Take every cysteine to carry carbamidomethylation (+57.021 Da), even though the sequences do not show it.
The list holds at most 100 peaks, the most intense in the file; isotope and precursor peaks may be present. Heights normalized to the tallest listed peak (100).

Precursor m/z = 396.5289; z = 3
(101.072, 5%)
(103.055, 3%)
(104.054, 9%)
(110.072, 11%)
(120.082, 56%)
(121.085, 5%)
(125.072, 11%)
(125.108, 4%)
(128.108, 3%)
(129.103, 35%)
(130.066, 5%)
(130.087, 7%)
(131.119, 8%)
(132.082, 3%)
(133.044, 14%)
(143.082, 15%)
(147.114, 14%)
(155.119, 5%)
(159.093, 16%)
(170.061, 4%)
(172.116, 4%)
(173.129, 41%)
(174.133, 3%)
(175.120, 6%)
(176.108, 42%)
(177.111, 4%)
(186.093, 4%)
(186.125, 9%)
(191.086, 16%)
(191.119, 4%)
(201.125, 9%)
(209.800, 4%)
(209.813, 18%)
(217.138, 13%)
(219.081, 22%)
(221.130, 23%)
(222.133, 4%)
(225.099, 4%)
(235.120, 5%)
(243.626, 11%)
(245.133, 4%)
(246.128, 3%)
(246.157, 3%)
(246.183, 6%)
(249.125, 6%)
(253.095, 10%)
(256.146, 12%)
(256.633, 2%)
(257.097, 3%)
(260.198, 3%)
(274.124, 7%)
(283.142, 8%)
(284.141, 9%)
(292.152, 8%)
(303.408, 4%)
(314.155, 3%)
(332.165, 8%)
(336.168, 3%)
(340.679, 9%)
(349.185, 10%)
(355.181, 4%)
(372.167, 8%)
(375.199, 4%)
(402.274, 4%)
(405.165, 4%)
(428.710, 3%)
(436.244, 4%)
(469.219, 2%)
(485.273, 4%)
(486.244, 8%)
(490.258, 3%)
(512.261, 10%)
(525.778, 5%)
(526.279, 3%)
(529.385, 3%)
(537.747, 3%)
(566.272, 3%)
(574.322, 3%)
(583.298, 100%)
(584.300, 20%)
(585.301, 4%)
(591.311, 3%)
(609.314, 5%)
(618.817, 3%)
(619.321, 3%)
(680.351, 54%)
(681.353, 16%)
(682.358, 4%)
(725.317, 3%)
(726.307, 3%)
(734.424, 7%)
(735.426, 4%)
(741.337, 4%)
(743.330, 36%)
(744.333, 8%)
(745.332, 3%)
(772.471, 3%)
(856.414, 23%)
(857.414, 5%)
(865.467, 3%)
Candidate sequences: {"LSMLCPHSSR": 0.99}
PTMs: only the fixed ones | Monoisotopic mass: 1186.5587 Da | Explained intensity: 37% | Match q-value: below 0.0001 | Neutral mass: 1186.565 Da
Peak identities:
583.298  y5
173.129  a2
743.330  y6
856.414  y7
584.300  y5 13C
133.044  imm. C(cam)
243.626  y4^2
110.072  imm. H
349.185  y3
201.125  b2
104.054  imm. M
486.244  y4
744.333  y6 13C
372.167  y6^2
292.152  y5^2
332.165  b3
175.120  y1
857.414  y7 13C
585.301  y5 13C2
405.165  internal MLC
566.272  y5-NH3
745.332  y6 13C2
428.710  y7^2
725.317  y6-H2O
537.747  y9^2
726.307  y6-NH3
314.155  b3-H2O
174.133  a2 13C
469.219  y4-NH3

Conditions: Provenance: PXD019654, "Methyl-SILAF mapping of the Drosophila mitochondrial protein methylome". The sample is from Drosophila melanogaster. Digestion enzyme: trypsin. Precursor fragmentation: HCD.